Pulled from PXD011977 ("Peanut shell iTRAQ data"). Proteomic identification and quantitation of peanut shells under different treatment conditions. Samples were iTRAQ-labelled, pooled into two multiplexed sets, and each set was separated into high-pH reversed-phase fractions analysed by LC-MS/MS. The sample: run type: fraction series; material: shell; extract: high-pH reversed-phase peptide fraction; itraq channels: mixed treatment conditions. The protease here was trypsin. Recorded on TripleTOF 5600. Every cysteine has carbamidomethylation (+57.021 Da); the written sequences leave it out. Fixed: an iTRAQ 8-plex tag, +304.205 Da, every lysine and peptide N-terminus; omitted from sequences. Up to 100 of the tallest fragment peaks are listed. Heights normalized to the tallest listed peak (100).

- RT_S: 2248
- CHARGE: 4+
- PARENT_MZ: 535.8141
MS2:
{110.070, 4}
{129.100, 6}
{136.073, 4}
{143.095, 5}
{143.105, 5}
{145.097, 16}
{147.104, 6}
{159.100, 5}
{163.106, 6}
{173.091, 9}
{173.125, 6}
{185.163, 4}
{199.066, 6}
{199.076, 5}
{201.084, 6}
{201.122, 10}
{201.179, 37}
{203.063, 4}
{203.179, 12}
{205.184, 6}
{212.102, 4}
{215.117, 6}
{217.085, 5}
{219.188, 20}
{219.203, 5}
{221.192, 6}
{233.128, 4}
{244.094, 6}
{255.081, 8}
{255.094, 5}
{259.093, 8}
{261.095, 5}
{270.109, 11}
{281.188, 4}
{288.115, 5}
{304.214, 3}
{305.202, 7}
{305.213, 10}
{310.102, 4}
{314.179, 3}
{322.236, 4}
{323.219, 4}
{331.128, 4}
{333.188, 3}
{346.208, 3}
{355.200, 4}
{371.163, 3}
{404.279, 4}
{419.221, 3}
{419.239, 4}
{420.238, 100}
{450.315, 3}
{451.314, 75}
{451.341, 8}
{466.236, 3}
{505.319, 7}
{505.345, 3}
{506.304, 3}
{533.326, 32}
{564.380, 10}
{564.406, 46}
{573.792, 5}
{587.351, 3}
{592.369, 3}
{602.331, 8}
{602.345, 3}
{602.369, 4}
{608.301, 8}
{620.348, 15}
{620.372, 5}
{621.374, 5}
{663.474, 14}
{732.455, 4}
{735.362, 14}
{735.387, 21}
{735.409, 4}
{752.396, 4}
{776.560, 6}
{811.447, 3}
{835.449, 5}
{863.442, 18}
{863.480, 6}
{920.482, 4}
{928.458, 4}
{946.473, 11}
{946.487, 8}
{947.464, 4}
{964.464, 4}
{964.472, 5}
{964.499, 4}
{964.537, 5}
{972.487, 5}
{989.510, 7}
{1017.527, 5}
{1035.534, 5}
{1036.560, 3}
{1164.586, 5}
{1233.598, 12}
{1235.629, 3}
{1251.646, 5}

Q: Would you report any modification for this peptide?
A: Negative.

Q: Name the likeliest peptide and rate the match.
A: DISDQTAESLLVLK - very high

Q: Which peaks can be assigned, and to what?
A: 201.122 internal IS; 217.085 internal ES; 244.094 internal DQ; 305.213 cleaved tag; 331.128 internal SDQ; 420.238 b1; 451.314 y1; 533.326 b2; 564.406 y2; 592.369 a3; 602.345 b3-H2O; 620.348 b3; 663.474 y3; 735.387 b4; 776.560 y4; 835.449 a5; 863.442 b5; 946.473 b6-H2O; 947.464 b6-NH3; 964.499 b6; 1017.527 b7-H2O; 1035.534 b7; 1164.586 b8; 1233.598 b9-H2O

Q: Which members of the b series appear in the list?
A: b1, b2, b3, b4, b5, b6, b7 and b8.

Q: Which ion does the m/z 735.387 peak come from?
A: m/z 735.387 corresponds to b4, i.e. the first 4 residues (DISD), charge 1+.

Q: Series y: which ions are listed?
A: y1, y2, y3 and y4.